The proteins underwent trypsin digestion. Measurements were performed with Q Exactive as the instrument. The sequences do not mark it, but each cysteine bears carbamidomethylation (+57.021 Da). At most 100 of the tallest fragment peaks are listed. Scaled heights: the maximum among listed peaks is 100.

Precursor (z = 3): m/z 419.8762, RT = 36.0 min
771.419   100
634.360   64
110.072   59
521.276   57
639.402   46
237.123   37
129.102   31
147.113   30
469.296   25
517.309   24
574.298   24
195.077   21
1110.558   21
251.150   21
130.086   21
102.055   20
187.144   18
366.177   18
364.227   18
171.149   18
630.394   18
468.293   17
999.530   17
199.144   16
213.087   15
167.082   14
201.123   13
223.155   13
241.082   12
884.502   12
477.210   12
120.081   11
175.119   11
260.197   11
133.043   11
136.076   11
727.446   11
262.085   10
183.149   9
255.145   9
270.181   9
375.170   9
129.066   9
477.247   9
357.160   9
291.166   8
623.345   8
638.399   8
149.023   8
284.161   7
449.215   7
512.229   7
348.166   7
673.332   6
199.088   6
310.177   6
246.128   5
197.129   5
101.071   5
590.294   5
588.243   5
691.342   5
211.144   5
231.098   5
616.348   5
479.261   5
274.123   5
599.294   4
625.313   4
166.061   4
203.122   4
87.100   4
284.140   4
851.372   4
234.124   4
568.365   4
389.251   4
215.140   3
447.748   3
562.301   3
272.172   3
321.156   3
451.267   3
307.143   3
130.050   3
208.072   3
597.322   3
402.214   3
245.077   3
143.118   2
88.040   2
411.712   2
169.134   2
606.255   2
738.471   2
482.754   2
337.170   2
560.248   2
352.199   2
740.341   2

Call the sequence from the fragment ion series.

At charge 3+, a precursor m/z of 419.8762 gives a neutral mass of 1256.607 Da.

In the y series, reading runs from the C-terminus and begins at water plus a proton (19.018):
y1 147.113: +128.095 = K
y2 260.197: +113.084 = L/I
y4 521.276: +261.079 = tentatively C(+57.02) + T, or M(+15.99) + N, order unknown
y5 634.360: +113.084 = L/I
y6 771.419: +137.059 = H
y7 884.502: +113.083 = L/I
y8 999.530: +115.028 = D
Beyond the last y ion, up to the whole peptide (MH+): 258.08 = maybe E + E

Putting the steps together: <258.08>DLHL<261.079>LK. This is not a full sequence. Read L as L or I.

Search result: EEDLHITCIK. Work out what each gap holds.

258.08: EE, 258.085 by calculation
261.079: TC[Carbamidomethyl], 261.078 by calculation
Total: 1256.607 Da calculated, 1256.607 Da from the precursor.

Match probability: 99%
What each peak is: 88.040 -> D immonium, 102.055 -> a1, 110.072 -> H immonium, 129.102 -> y1-H2O, 130.086 -> y1-NH3, 133.043 -> C(cam) immonium, 147.113 -> y1, 231.098 -> a2, 241.082 -> b2-H2O, 260.197 -> y2, 352.199 -> HIT internal, 357.160 -> ITC-H2O internal, 366.177 -> DLH internal, 375.170 -> ITC internal, 402.214 -> y3-H2O, 479.261 -> DLHI internal, 512.229 -> HITC internal, 521.276 -> y4, 606.255 -> b5-H2O, 616.348 -> y5-H2O, 634.360 -> y5, 771.419 -> y6, 884.502 -> y7, 999.530 -> y8, 1110.558 -> y9-H2O
Another precursor seems to contribute: LPIQTIR/2 at m/z 420.77, with 175.119 -> y1, 211.144 -> b2, 389.251 -> y3, 517.309 -> y4, 630.394 -> y5, 727.446 -> y6